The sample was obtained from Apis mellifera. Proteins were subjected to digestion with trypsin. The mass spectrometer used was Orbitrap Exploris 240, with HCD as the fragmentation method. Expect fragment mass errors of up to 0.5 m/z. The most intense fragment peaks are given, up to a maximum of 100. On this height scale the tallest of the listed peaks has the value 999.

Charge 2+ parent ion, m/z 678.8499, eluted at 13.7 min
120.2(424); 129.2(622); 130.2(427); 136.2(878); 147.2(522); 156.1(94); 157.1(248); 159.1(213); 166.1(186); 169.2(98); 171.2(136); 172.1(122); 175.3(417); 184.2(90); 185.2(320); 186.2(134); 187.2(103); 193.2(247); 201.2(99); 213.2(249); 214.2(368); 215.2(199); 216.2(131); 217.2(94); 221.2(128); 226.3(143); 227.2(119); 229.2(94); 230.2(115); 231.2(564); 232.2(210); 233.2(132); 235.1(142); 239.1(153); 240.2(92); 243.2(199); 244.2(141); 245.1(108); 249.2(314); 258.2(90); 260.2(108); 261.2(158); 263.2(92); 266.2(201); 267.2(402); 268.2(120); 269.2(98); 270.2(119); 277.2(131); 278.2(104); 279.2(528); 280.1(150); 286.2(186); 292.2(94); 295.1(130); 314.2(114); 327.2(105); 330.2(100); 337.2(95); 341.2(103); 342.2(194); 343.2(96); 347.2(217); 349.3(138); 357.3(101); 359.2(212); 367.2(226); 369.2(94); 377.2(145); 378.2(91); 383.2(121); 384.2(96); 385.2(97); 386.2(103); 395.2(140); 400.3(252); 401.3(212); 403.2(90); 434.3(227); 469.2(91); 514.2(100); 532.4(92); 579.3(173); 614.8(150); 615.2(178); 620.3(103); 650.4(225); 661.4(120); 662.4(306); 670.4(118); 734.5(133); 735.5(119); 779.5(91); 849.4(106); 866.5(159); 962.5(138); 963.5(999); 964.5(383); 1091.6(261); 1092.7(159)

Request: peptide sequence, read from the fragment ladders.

Charge 2+ and m/z 678.8499 put the neutral mass of the precursor at 1355.685 Da.

For the y series, read from the C-terminus and start from water plus a proton (19.018):
y1 147.2: +128.2 = K/Q
y2 260.2: +113.0 = L/I
y3 347.2: +87.0 = S
y4 434.3: +87.1 = S
y5 620.3: +186.0 = W
y6 734.5: +114.2 = N
y7 849.4: +114.9 = D
y8 962.5: +113.1 = L/I
y9 1091.6: +129.1 = E
Whole peptide (MH+) minus the last y ion: 265.1 = a gap that may be H + K/Q (this step gives no order)

The b ladder begins at 1.007 (a proton) and is read from the N-terminus:
b2 266.2: +265.2 = a gap that may be H + K/Q (this step gives no order)
b3 395.2: +129.0 = E

These steps get as far as <265.2>ELDNWSSL(K/Q), leaving the gaps open. Read L as L or I.

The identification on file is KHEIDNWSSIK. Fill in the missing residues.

265.2 = KH (calculated 265.154)
Calculated mass 1355.683 Da; observed 1355.685 Da.

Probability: 99%
What each peak is: 147.2 [y1]; 260.2 [y2]; 347.2 [y3]; 434.3 [y4]; 620.3 [y5]; 734.5 [y6]; 849.4 [y7]; 962.5 [y8]; 1091.6 [y9]; 266.2 [b2]; 395.2 [b3]; 129.2 [y1-H2O]; 243.2 [y2-NH3]; 249.2 [b2-NH3]; 377.2 [b3-H2O]; 367.2 [a3]; 159.1 [imm W]; 1092.7 [y9 isotope]